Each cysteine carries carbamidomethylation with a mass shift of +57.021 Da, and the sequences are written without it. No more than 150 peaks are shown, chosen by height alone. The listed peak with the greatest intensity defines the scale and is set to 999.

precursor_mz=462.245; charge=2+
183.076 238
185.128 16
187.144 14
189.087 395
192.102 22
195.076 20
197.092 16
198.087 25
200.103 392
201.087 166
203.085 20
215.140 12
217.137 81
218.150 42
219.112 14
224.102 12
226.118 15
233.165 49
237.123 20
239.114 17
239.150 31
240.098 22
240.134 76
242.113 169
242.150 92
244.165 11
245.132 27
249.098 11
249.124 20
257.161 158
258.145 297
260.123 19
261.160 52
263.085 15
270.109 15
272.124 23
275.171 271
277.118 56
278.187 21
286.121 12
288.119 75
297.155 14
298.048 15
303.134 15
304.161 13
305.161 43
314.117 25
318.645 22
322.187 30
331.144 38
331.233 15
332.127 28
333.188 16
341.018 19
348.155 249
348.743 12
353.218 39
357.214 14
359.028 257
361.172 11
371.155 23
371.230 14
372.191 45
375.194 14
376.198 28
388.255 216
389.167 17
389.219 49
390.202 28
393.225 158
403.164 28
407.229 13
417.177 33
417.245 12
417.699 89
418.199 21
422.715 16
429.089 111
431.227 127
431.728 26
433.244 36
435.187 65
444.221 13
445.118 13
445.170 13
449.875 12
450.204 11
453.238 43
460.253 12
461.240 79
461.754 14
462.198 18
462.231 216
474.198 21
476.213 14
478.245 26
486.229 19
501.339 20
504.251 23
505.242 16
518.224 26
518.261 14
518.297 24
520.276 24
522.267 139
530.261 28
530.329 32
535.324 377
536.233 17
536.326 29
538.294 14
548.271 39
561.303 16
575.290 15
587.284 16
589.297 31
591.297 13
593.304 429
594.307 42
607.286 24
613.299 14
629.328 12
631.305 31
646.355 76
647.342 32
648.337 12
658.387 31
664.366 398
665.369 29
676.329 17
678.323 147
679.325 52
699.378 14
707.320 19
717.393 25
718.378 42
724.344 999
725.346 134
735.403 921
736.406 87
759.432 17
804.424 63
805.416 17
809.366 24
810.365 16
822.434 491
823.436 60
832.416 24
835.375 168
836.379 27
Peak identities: 275.17 [y2+ +QK], 388.26 [y3+ +L], 535.32 [y4+ +F], 664.37 [y5+ +E], 735.40 [y6+ +A], 822.43 [y7+ +S], 189.09 [b2+ +TS], 260.12 [b3+ +A], 389.17 [b4+ +E], 536.23 [b5+ +F], 257.16 [y2-H2O+], 258.15 [y2-NH3+], 371.23 [y3-NH3+], 518.30 [y4-NH3+], 646.36 [y5-H2O+], 647.34 [y5-NH3+], 717.39 [y6-H2O+], 718.38 [y6-NH3+], 804.42 [y7-H2O+], 805.42 [y7-NH3+], 242.11 [b3-H2O+], 371.16 [b4-H2O+], 518.22 [b5-H2O+], 631.31 [b6-H2O+], 361.17 [a4+], 453.24 [p-H2O++], 183.08 [internal AE-H2O], 201.09 [internal AE], 233.17 [internal FL-CO], 242.15 [internal LQ], 249.12 [internal EF-CO], 261.16 [internal FL], 270.11 [internal SAE-H2O], 277.12 [internal EF], 288.12 [internal SAE], 348.16 [internal AEF], 372.19 [internal EFL-H2O], 389.22 [internal FLQ], 390.20 [internal EFL], 435.19 [internal SAEF], 461.24 [internal AEFL], 518.26 [internal EFLQ], 536.33 [y4+ isotope], 665.37 [y5+ isotope], 736.41 [y6+ isotope], 823.44 [y7+ isotope]
Sequences that fit:
- TSAEFLQK | very strong, 99%
Modifications: none
Formula: C41H66N10O14
Theoretical neutral mass: 922.4760 Da
Intensity explained: 51%
Cleavages seen: 6 of 7
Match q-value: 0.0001
Protein's organism: Chaetomium thermophilum
Probably co-isolated: AQMAEAFR/2 at m/z 462.22, with 200.10 [b2+], 322.19 [y2+], 331.14 [b3+], 393.23 [y3+], 522.27 [y4+], 593.30 [y5+], 724.34 [y6+]

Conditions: Sampled organism(s): Thermochaetoides thermophila. Conditions of this sample: material: purified mitochondrial complex I. The proteins were cleaved with trypsin. Spectra from Orbitrap Fusion Lumos, fragmentation method HCD.